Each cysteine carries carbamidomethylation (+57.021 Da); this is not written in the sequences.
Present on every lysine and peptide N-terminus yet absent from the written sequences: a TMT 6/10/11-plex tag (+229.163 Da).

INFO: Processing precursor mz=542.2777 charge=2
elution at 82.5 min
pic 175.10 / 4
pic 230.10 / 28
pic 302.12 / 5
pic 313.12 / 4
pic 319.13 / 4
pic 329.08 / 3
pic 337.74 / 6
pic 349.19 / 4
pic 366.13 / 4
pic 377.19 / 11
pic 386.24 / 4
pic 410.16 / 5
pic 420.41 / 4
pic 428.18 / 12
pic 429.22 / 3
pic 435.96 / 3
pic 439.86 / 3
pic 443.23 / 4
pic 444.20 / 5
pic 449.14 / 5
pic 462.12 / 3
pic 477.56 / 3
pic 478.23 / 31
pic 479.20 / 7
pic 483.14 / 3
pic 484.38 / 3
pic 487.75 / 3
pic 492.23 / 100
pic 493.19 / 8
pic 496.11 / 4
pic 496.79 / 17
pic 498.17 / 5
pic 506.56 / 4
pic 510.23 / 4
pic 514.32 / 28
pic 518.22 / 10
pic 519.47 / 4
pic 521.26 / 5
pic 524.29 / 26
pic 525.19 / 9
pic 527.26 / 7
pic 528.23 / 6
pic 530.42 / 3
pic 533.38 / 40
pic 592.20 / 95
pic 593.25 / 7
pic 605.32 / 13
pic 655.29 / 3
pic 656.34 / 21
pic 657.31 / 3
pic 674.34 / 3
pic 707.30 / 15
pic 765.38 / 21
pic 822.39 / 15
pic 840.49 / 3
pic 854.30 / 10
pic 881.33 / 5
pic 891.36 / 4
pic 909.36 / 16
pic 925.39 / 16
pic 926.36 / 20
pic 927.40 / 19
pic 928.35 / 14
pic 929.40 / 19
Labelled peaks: y1 +R = 175.10, y3 +GS = 319.13, y5 +LC = 592.20, y6 +D = 707.30, b1 +F = 377.19, b2 +D = 492.23, b3 +L = 605.32, b4 +C = 765.38, b5 +G = 822.39, b6 +S = 909.36, y3-NH3 = 302.12, y4-NH3 = 462.12, b6-H2O = 891.36, a1 = 349.19, precursor-H2O 2+ = 533.38, b2 13C = 493.19, y5 13C = 593.25
Peptide: FDLCGSR [0.99]
Mass error: +2.5 ppm | Matched intensity: 47% | Bonds covered: 6 of 6 | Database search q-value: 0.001 | From protein: Kelch repeat and BTB domain-containing protein 11 (Kbtbd11, Q8BNW9)

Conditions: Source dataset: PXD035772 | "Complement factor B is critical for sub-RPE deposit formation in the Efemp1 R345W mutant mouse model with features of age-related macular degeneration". Sample species: Mus musculus. Protease used: trypsin. Mass spectrometer Orbitrap Fusion Lumos, fragmentation CID. The fragment scans are low resolution (about ±0.5 m/z).